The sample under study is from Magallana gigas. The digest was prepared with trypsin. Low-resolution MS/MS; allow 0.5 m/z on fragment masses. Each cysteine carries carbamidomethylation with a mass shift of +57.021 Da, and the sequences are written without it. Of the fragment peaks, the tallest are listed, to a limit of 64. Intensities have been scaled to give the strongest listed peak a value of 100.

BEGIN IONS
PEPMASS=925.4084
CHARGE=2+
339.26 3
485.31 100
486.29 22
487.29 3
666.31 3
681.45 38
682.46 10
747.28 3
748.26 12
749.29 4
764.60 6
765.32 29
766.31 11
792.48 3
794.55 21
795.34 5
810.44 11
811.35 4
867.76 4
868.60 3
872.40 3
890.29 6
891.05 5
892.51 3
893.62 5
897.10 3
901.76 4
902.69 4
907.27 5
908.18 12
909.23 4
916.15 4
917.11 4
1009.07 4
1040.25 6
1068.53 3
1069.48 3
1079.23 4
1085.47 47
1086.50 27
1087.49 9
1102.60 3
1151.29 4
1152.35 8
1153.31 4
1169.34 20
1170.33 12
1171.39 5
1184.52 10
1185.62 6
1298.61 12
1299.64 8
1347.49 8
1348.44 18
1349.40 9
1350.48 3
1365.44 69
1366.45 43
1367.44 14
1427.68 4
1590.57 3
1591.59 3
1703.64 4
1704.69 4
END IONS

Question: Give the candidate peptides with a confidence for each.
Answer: {"DFCENVCDEPVPQLK": "near certain, 99%"}

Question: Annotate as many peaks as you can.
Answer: 485.31 (y4), 486.29 (y4+i), 666.31 (b5), 681.45 (y6), 682.46 (y6+i), 747.28 (b6-H2O), 748.26 (b6-NH3), 749.29 (b6-NH3+i), 765.32 (b6), 766.31 (b6+i), 792.48 (y7-H2O), 794.55 (y13^2), 810.44 (y7), 811.35 (y7+i), 907.27 (b7-H2O), 908.18 (b7-NH3), 909.23 (b7-NH3+i), 1040.25 (b8), 1068.53 (y9-NH3), 1085.47 (y9), 1086.50 (y9+i), 1151.29 (b9-H2O), 1152.35 (b9-NH3), 1153.31 (b9-NH3+i), 1169.34 (b9), 1170.33 (b9+i), 1184.52 (y10), 1185.62 (y10+i), 1298.61 (y11), 1299.64 (y11+i), 1347.49 (b11-H2O), 1348.44 (b11-NH3), 1349.40 (b11-NH3+i), 1365.44 (b11), 1366.45 (b11+i), 1427.68 (y12), 1590.57 (b13), 1591.59 (b13+i), 1703.64 (b14), 1704.69 (b14+i)

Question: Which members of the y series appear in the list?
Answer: y4, y6, y7, y9, y10, y11, y12 and y13.

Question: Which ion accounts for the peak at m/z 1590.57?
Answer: m/z 1590.57 corresponds to b13, i.e. the first 13 residues (DFCENVCDEPVPQ), charge 1+.

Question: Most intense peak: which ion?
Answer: m/z 485.31 is due to y4, that is, the last 4 residues (PQLK), charge 1+.